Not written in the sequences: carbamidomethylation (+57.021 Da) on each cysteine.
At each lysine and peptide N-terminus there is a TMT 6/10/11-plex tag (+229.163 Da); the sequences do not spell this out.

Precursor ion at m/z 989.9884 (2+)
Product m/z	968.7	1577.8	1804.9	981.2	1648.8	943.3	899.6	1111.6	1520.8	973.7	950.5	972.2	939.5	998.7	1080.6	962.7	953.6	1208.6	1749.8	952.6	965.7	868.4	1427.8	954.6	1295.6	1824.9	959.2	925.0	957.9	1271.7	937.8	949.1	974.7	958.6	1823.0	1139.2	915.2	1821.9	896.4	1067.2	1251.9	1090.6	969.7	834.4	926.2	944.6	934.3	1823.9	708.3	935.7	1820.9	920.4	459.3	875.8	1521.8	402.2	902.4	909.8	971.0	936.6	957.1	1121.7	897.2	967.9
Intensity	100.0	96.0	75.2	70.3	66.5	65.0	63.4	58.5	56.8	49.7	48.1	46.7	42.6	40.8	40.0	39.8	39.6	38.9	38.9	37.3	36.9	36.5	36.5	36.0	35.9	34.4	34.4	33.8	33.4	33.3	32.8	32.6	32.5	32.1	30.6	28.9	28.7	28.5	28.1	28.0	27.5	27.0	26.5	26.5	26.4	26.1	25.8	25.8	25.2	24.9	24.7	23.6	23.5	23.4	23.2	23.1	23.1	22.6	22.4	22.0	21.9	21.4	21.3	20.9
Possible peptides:
#1 TAGPQSQVLCGVMMDR (99%)
Theoretical neutral mass: 1977.9637 Da
Precursor mass error: -0.7 ppm
Intensity explained: 36%
Backbone bonds with an ion: 11 of 15
From protein: Alpha-adducin (Add1, Q9QYC0)
Residues whose order the peaks leave open: P4-Q5, G11-V12, M13-D15
Annotated peaks: 402.2 b2+ | 459.3 b3+ | 708.3 y6+ | 868.4 y7+ | 899.6 b7+ | 981.2 precursor-H2O++ | 998.7 b8+ | 1080.6 y9+ | 1111.6 b9+ | 1208.6 y10+ | 1271.7 b10+ | 1295.6 y11+ | 1427.8 b12+ | 1520.8 y13+ | 1521.8 y13+ 13C | 1577.8 y14+ | 1648.8 y15+ | 1804.9 b15+

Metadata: In terms of species, the sample is from Mus musculus. Proteins were subjected to digestion with trypsin. Fragmentation by CID; spectra measured on Orbitrap Fusion Lumos. Expect fragment mass errors of up to 0.5 m/z.